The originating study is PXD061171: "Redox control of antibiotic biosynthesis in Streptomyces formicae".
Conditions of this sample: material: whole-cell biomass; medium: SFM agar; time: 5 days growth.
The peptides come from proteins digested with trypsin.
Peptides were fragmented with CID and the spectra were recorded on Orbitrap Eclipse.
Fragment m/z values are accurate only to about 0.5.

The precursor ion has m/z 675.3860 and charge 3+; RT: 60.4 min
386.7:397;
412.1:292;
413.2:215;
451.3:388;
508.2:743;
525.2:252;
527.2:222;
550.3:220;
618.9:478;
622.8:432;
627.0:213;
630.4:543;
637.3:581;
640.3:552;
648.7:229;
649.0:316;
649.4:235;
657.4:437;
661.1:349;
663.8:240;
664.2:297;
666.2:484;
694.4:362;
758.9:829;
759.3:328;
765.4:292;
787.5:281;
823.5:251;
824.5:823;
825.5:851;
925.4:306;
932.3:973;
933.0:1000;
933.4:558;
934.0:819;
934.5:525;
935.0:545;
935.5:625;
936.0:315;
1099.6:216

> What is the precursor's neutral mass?
Take the m/z, subtract 1.00728, multiply what remains by 3, and you get 2023.136 Da.

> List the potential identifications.
[TMTpro]-RPVDITLC[Carbamidomethyl]QEGK[TMTpro]
Probability: 0.99
Other possibilities: -

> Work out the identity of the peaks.
b4(2+) = 386.7, y1 = 451.3, y2 = 508.2, b7(2+) = 550.3, y8(2+) = 627.0, b8(2+) = 630.4, y3 = 637.3, b3 = 657.4, b9(2+) = 694.4, b10(2+) = 758.9, y4 = 765.4, b11(2+) = 787.5, y5 = 925.4, b7 = 1099.6

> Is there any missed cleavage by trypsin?
The peptide contains none.